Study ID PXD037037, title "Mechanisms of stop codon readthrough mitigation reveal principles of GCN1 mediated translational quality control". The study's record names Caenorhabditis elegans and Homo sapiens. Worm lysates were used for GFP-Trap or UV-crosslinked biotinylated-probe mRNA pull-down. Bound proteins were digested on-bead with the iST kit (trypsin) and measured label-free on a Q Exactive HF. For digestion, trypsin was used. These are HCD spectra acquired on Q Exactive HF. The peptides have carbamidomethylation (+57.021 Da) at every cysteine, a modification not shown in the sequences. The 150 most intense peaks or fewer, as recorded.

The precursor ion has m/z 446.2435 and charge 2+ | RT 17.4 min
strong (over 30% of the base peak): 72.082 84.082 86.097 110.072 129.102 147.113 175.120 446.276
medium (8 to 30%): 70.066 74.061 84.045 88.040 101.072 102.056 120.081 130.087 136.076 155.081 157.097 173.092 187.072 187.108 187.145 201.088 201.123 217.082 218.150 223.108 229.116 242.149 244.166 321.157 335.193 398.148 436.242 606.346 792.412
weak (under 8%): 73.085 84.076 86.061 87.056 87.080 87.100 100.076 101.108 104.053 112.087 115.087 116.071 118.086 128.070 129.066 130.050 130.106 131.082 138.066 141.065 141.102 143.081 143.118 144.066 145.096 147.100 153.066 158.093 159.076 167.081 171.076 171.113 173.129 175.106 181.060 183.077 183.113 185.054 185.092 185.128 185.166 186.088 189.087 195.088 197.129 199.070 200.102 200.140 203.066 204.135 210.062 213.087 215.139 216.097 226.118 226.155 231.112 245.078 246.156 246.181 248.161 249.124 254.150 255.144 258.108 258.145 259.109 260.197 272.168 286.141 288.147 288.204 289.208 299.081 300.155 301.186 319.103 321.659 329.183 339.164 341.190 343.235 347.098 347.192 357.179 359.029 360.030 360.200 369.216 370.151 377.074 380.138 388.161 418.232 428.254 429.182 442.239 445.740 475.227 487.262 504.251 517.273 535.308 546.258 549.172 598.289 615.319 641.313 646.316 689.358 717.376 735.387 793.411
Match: VGEAVTSTK
How sure: 0.99
Other candidates: -
Modifications: none; Chemical formula: C37H66N10O15; Precursor error: +1.7 ppm; Source protein: Kettin homolog (ketn-1, V6CLP5); Location: 3529-3537
Assignments: 147.11 -> y1 | 248.16 -> y2 | 335.19 -> y3 | 436.24 -> y4 | 535.31 -> y5 | 606.35 -> y6 | 735.39 -> y7 | 792.41 -> y8 | 157.10 -> b2 | 286.14 -> b3 | 357.18 -> b4 | 130.09 -> y1-NH3 | 418.23 -> y4-H2O | 717.38 -> y7-H2O | 339.16 -> b4-H2O | 129.10 -> a2 | 258.15 -> a3 | 329.18 -> a4 | 258.11 -> internal GEA | 300.16 -> internal EAV | 72.08 -> Imm-V | 74.06 -> Imm-T | 84.05 -> Imm-E-H2O | 84.08 -> Imm-K-NH3 | 101.11 -> Imm-K | 102.06 -> Imm-E | 73.09 -> Imm-V iso1 | 130.11 -> a2 iso1 | 793.41 -> y8 iso1